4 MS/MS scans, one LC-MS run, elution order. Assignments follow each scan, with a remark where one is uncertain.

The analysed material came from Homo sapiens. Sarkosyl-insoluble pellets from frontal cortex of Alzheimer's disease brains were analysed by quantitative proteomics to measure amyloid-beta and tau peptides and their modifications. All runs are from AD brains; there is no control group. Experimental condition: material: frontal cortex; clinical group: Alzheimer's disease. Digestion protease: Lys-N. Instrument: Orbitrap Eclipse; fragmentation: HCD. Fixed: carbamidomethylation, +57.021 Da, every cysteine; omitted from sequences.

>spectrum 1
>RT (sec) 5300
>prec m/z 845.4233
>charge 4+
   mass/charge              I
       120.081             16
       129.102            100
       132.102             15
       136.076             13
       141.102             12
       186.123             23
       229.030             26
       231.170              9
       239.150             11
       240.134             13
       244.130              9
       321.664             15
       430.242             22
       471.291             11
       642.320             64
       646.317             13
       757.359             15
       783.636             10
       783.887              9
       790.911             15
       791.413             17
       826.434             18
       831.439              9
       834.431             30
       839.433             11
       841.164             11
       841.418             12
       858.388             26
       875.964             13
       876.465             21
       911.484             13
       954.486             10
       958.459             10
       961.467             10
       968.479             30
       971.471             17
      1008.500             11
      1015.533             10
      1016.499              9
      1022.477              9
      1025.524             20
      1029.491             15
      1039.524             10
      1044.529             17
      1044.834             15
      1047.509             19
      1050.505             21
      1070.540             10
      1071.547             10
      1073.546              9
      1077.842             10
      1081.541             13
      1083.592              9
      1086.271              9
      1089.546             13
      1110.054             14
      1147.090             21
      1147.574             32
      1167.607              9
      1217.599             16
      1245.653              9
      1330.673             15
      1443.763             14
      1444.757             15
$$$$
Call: KQTIGNSCGTIGLIHAVANNQDKLGFEDGSVL plus a sodium ion in place of a proton (+21.982 Da), site not determined
Confidence in the match: 0.90
From protein: Ubiquitin carboxyl-terminal hydrolase isozyme L1 (UCHL1, P09936)
Assigned peaks: 120.081 is b2-H2O^2 | 132.102 is y1 | 231.170 is y2 | 239.150 is b2-H2O | 240.134 is b2-NH3 | 244.130 is GSV internal | 471.291 is b4 | 790.911 is b15^2 | 791.413 is b15^2 M+1 | 826.434 is b16^2 | 841.164 is precursor-NH3^4 | 841.418 is precursor-NH3^4 M+1 | 875.964 is b17^2 | 876.465 is b17^2 M+1 | 911.484 is b18^2 | 958.459 is y9 | 968.479 is y18^2 | 1016.499 is y19-NH3^2 | 1025.524 is b20^2 | 1029.491 is b10-H2O | 1047.509 is b10 | 1081.541 is y20^2 | 1089.546 is b21^2 | 1110.054 is y21^2 | 1147.090 is b22^2 | 1217.599 is b12 | 1245.653 is y24^2 | 1330.673 is b13 | 1443.763 is b14 | 1444.757 is b14 M+1

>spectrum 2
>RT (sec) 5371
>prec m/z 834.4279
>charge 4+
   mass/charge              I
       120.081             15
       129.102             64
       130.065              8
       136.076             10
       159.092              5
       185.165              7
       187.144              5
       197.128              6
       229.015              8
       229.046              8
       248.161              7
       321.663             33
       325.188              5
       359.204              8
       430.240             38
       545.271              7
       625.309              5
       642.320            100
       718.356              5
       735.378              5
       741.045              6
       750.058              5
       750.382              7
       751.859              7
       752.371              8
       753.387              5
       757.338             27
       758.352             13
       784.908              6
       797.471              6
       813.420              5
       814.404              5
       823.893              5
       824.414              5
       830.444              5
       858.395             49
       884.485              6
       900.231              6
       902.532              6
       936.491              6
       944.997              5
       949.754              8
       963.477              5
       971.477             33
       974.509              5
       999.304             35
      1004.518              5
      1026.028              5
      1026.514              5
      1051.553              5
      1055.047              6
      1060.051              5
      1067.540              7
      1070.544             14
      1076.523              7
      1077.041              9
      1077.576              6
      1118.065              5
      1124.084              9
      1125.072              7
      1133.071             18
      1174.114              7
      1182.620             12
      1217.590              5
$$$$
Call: KNRPTSISW[Dioxidation]DGLDSGKLYTLVLTDPDAPSR
Confidence in the match: 0.85
Modified residues: dioxidation on W9
Matched intensity: 55%
Cleavages seen: 16 of 29
From protein: Phosphatidylethanolamine-binding protein 1 (PEBP1, P30086)
Assigned peaks: 136.076 is Y immonium | 159.092 is W immonium | 321.663 is y6^2 | 359.204 is y3 | 430.240 is y4 | 545.271 is y5 | 642.320 is y6 | 751.859 is b13^2 | 757.338 is y7 | 797.471 is b7 | 823.893 is b15^2 | 858.395 is y8 | 884.485 is b8 | 971.477 is y9 | 974.509 is y18^2 | 1026.028 is b18^2 | 1067.540 is b19-H2O^2 | 1070.544 is y10 | 1076.523 is b19^2 | 1124.084 is b20-H2O^2 | 1133.071 is b20^2 | 1174.114 is b21-NH3^2 | 1182.620 is b21^2 | 1217.590 is b10

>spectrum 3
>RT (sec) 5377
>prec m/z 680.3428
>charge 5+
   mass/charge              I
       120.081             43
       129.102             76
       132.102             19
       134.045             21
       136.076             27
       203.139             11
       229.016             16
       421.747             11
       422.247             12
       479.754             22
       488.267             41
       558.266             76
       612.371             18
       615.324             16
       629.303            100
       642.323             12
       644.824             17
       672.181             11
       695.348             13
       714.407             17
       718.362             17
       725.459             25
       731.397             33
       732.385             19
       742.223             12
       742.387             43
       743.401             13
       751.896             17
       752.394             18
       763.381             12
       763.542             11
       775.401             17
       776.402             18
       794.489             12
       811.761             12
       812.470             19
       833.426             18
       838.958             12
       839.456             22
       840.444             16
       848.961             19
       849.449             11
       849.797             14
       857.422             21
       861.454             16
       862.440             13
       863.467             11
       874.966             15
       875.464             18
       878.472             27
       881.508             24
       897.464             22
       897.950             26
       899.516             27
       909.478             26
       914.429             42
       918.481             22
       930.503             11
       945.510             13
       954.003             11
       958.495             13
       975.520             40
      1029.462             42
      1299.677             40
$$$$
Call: KCIGGVIFFHETLYQKDDN[Deamidated]GVPFVRTIQD
Confidence in the match: 0.80
Runners-up: KCIGGVIFFHETLYQ[Deamidated]KDDNGVPFVRTIQD 0.05
From protein: Fructose-bisphosphate aldolase C (ALDOC, P09972)
Assigned peaks (top candidate): 120.081 is F immonium | 134.045 is y1 | 136.076 is Y immonium | 479.754 is y8-NH3^2 | 488.267 is y8^2 | 615.324 is b6 | 644.824 is b11^2 | 695.348 is b12^2 | 731.397 is y6 | 751.896 is b13^2 | 752.394 is b13^2 M+1 | 833.426 is b14^2 | 861.454 is y7-NH3 | 875.464 is b8 | 878.472 is y7 | 897.464 is b15^2 | 958.495 is y8-NH3 | 975.520 is y8

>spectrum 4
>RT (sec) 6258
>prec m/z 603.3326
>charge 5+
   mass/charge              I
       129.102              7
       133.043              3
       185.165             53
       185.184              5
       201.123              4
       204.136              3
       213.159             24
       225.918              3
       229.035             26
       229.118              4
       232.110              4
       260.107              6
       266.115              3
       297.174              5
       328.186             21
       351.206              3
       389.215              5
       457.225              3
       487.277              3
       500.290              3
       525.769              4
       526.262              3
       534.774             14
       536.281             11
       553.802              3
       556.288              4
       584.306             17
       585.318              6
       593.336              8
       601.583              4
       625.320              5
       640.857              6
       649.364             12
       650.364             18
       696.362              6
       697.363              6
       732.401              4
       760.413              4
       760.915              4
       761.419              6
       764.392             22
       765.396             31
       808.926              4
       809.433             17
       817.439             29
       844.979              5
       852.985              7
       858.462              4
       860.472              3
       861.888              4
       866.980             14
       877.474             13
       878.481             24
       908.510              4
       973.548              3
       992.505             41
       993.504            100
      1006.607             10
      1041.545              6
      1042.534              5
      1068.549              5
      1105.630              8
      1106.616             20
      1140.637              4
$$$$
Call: KLHVDPENFRLLGNVLVCVLAHHFGK
Confidence in the match: 0.90
Modified residues: only the fixed ones
Matched intensity: 24%
Cleavages seen: 12 of 25
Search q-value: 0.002
From protein: Hemoglobin subunit beta (HBB, P68871)
Assigned peaks: 129.102 is y1-H2O | 133.043 is C(cam) immonium | 204.136 is y2 | 297.174 is b5^2 | 351.206 is y3 | 526.262 is y9-NH3^2 | 534.774 is y9^2 | 584.306 is y10^2 | 593.336 is b5 | 625.320 is y5 | 640.857 is y11^2 | 696.362 is y6 | 760.413 is b13^2 | 760.915 is b13^2 M+1 | 761.419 is b13^2 M+2 | 808.926 is b14-NH3^2 | 809.433 is y7 | 817.439 is b14^2 | 858.462 is b15-NH3^2 | 866.980 is b15^2 | 908.510 is y8 | 1068.549 is y9